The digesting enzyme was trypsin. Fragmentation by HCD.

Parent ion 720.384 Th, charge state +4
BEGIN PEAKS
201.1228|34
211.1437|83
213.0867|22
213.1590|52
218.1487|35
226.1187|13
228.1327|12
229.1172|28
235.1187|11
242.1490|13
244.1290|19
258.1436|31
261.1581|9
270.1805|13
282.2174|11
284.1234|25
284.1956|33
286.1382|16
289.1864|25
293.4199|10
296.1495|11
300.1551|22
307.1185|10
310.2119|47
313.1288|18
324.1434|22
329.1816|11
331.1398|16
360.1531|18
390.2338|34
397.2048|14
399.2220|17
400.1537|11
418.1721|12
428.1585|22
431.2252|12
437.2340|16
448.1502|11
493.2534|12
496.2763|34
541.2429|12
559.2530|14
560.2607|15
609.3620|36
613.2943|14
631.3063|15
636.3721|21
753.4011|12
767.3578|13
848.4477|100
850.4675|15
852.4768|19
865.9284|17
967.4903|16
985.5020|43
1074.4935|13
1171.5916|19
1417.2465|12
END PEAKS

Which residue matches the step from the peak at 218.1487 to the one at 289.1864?
Between the peaks lies a gap of 71.0377, matching alanine (A), for which the residue mass is 71.0371.

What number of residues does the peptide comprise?
The peptide has 27 residues.

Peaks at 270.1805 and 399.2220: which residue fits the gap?
For a gap of 129.0415, the match is glutamate (E), with residue mass 129.0426.

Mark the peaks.
218.1487: y2 | 289.1864: y3 | 390.2338: y4 | 636.3721: y6 | 848.4477: y8 | 985.5020: y9 | 493.2534: y9++ | 1171.5916: y10 | 213.1590: b2 | 270.1805: b3 | 399.2220: b4 | 496.2763: b5 | 609.3620: b6 | 852.4768: b9 | 201.1228: y2-NH3 | 967.4903: y9-H2O | 226.1187: VSG-H2O internal | 242.1490: GLA internal | 244.1290: VSG internal | 258.1436: SGL internal | 284.1234: GEP internal | 286.1382: LDG internal | 300.1551: IGE internal | 310.2119: PIV internal | 313.1288: GSW-H2O internal | 329.1816: SGLA internal | 331.1398: GSW internal | 360.1531: PDF internal | 397.2048: IGEP internal | 631.3063: PDFVTA internal

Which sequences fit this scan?
VIGEPIVSGLALDGSWLWHPDFVTAAK (confident)

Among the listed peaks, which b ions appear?
b2, b3, b4, b5, b6 and b9.

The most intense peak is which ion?
The peak at m/z 848.4477 comes from y8, that is, the last 8 residues (PDFVTAAK), charge 1+.

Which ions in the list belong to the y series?
y2, y3, y4, y6, y8, y9 and y10.

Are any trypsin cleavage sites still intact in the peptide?
None.